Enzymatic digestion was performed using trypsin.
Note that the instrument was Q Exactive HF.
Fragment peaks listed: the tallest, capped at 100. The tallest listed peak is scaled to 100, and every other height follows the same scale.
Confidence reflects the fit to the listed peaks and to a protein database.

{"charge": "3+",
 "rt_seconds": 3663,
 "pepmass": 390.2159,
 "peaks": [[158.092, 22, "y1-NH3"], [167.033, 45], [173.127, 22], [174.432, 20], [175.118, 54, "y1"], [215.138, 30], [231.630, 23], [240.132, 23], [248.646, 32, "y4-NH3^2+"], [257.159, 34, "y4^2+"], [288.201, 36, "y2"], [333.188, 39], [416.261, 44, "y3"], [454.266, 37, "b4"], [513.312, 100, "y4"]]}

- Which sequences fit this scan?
  KPDLSDPQLR
Assignment confidence: 98%

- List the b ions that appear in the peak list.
  b4.

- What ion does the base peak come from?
  m/z 513.312 is identified as y4, representing the last 4 residues (PQLR), charge 1+.